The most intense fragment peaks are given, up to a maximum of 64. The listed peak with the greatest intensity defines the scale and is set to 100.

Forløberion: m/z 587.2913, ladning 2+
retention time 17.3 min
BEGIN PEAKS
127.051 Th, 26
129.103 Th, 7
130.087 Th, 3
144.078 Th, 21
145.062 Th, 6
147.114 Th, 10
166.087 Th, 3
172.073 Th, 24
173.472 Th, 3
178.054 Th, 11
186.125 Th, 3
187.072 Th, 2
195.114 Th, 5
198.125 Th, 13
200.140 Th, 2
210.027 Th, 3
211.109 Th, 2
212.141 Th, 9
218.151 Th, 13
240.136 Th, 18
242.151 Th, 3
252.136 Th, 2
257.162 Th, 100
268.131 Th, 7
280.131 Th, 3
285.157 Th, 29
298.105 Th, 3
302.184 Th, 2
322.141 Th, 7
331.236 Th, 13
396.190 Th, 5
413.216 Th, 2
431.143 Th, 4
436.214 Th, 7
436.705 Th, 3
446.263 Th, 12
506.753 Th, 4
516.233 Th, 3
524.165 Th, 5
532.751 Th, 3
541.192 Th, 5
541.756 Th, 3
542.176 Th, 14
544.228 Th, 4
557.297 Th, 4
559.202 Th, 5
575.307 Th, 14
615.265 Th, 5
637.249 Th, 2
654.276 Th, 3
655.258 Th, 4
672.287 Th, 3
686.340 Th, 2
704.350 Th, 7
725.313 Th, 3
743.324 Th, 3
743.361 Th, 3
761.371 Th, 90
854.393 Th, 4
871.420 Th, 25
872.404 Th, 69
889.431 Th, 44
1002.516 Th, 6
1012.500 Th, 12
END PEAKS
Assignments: 147.11 [y1], 218.15 [y2], 331.24 [y3], 446.26 [y4], 575.31 [y5], 704.35 [y6], 761.37 [y7], 889.43 [y8], 1002.52 [y9], 172.07 [b1], 285.16 [b2], 413.22 [b3], 129.10 [y1-H2O], 130.09 [y1-NH3], 200.14 [y2-H2O], 557.30 [y5-H2O], 686.34 [y6-H2O], 743.36 [y7-H2O], 871.42 [y8-H2O], 872.40 [y8-NH3], 436.21 [y8-H2O^2+], 436.71 [y8-NH3^2+], 268.13 [b2-NH3], 396.19 [b3-NH3], 144.08 [a1], 257.16 [a2], 187.07 [internal-GE], 242.15 [internal-LQ], 431.14 [internal-GEED]
Sequences that fit:
#1 (cam)-NLQGEEDLAK | strong
Modifications: carbamidomethylation on the N-terminus
Elemental formula: C48H80N14O20
Monoisotopic mass: 1172.5673 Da
Intensity explained: 72%
Backbone bonds with an ion: 9 of 9
Observed mass: 1172.568 Da
Order taken from the database: none

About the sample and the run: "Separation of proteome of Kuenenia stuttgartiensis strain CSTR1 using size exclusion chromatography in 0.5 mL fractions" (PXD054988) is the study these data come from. Organism: Candidatus Kuenenia stuttgartensis. The sample: run type: fraction series; strain: CSTR1; material: cell extract; extract: size exclusion fraction F18 (0.5 mL); fraction: F18. Proteins were proteolysed with trypsin. Instrument and fragmentation method: Orbitrap Fusion, HCD.